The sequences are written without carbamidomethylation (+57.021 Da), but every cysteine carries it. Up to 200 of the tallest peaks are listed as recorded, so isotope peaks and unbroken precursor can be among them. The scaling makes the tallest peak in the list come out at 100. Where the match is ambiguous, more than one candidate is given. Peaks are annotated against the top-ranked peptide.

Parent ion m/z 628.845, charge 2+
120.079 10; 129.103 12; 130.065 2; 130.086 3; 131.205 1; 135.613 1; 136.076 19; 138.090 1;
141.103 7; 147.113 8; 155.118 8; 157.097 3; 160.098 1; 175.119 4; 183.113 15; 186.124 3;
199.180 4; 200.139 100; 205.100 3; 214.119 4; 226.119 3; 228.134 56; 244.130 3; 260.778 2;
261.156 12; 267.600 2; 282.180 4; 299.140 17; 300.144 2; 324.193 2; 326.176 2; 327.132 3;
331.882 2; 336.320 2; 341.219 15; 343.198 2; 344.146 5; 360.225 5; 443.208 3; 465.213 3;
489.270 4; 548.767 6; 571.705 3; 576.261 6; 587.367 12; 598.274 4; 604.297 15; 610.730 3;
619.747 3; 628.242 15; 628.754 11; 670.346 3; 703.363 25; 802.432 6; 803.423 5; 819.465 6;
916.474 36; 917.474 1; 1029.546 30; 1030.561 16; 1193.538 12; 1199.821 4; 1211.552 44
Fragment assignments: 147.113 = y1; 261.156 = y2; 360.225 = y3; 489.270 = y4; 604.297 = y5; 703.363 = y6; 802.432 = y7; 916.474 = y8; 228.134 = b2; 341.219 = b3; 129.103 = y1-H2O; 130.086 = y1-NH3; 244.130 = y2-NH3; 343.198 = y3-NH3; 324.193 = b3-NH3; 200.139 = a2; 186.124 = internal NV-CO; 214.119 = internal NV; 344.146 = internal VDE; 917.474 = y8 isotope
Sequence: NILNVVDEVNK
Probability correct: 0.99
Molecular formula: C54H93N15O19
Theoretical neutral mass: 1255.6772 Da
Matched intensity: 51%
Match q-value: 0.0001
Source protein: Cytoadherence linked asexual protein 8 (PF3D7_0831600, A0A143ZVM1)
Species: Plasmodium falciparum

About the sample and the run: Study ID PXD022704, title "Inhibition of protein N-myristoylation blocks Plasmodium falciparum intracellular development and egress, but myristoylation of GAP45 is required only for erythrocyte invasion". Species sampled: Plasmodium falciparum 3D7. Experimental condition: strain: 3D7; material: schizont-stage parasites (saponin-lysed infected erythrocytes); treatment: vehicle (DMSO); time: 11 hours labelling, 34 to 45 hours post-invasion; medium: RPMI 1640 with Albumax II; extract: YnMyr-labelled proteins, neutravidin enriched. The proteins had been digested by trypsin. Measurements were performed with Q Exactive as the instrument.